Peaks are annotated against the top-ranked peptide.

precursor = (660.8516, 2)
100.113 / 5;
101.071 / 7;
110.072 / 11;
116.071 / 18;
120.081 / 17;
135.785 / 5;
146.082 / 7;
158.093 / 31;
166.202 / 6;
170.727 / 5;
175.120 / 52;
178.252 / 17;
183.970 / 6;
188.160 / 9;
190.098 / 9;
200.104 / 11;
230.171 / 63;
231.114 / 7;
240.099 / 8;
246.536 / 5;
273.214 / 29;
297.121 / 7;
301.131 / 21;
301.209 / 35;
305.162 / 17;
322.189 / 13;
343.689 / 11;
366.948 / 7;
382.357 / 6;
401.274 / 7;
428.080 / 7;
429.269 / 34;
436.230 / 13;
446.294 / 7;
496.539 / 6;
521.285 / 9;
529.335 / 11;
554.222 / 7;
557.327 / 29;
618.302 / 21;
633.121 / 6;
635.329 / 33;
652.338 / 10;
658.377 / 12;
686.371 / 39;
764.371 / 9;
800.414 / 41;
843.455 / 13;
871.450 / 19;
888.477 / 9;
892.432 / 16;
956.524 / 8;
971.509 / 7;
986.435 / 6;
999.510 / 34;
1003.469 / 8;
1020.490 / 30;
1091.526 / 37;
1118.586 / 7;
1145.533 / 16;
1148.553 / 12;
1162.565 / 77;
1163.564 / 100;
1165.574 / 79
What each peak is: immonium Q (101.071), immonium F (120.081), y1-NH3 (158.093), y1 (175.120), internal AQ (200.104), intact tag (230.171), a1 (273.214), b1 (301.209), y2-NH3 (305.162), y2 (322.189), a2 (401.274), b2 (429.269), y4 (521.285), a3 (529.335), b3 (557.327), y5-NH3 (618.302), y5 (635.329), parent-NH3++ (652.338), a4 (658.377), b4 (686.371), y6 (764.371), b5 (800.414), a6 (843.455), b6 (871.450), y7 (892.432), a7 (971.509), b7 (999.510), y8-NH3 (1003.469), y8 (1020.490)
Top candidate: [TMT6plex]-AQQENAQFR (99%)
PTMs: a TMT 6/10/11-plex tag on the N-terminus; Formula: C53[13C]4H90N17[15N]O18; Calculated mass: 1319.6785 Da; Cleavages seen: 8 of 8; Protein: Chromosome partition protein Smc (smc, B8FRR8); Protein positions: 467-475; Precursor neutral mass: 1319.689 Da; Order not fixed by the main ion series: none

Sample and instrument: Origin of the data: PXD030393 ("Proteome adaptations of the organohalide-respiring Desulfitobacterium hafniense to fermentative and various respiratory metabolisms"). Origin (species): Desulfitobacterium hafniense DCB-2. For digestion, trypsin was used. For these measurements the instrument was Orbitrap Fusion Lumos and fragmentation was done by HCD.